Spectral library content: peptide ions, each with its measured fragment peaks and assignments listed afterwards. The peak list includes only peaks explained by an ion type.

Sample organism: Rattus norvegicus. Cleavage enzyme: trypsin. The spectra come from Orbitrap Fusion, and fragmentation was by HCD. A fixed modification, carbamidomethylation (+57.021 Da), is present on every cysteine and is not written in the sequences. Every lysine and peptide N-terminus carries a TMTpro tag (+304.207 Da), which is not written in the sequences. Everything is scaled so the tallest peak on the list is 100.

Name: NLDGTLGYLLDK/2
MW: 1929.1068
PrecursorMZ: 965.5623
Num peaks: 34
136.08 8 Imm-Y
305.21 29 whole tag
334.18 6 int(LGY)
391.26 12 a1
419.26 65 b1
447.26 2 int(LGYL)
451.32 100 y1
504.35 13 a2
532.34 22 b2
566.35 34 y2
630.34 4 b3-NH3
647.37 77 b3
679.43 26 y3
704.39 19 b4
777.44 14 a5
787.43 12 b5-H2O
792.52 19 y4
805.44 32 b5
890.53 8 a6
900.51 7 b6-H2O
918.52 17 b6
955.58 7 y5
957.53 3 b7-H2O
975.54 33 b7
1012.60 19 y6
1110.61 16 a8
1125.69 6 y7
1138.61 21 b8
1251.69 13 b9
1265.74 2 y9-H2O
1283.75 11 y9
1364.77 3 b10
1398.78 3 y10
1479.80 7 b11
Confidence: 99%

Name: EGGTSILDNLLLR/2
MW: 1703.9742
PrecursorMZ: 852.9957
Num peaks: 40
158.09 5 y1-NH3
175.12 25 y1
199.18 3 int(IL-CO)
200.14 3 int(NL-CO)
201.12 2 int(SI)
227.18 3 int(IL)
228.13 5 int(NL)
230.08 3 int(DN)
271.18 7 y2-NH3
288.20 4 y2
305.21 6 whole tag
341.22 6 int(NLL)
343.16 7 int(LDN)
384.26 4 y3-NH3
401.29 3 y3
406.26 6 a1
434.26 15 b1
456.25 3 int(ILDN)
491.28 4 b2
514.37 4 y4
548.30 2 b3
611.39 10 y5-NH3
621.35 2 a4
628.41 100 y5
649.35 5 b4
718.37 9 b5-H2O
726.41 3 y6-NH3
736.38 14 b5
743.44 6 y6
821.47 2 a6
831.45 4 b6-H2O
849.46 11 b6
856.53 5 y7
962.55 3 b7
969.61 3 y8
1056.64 4 y9
1077.57 11 b8
1191.62 5 b9
1214.71 4 y11
1271.73 16 y12
Confidence: 99%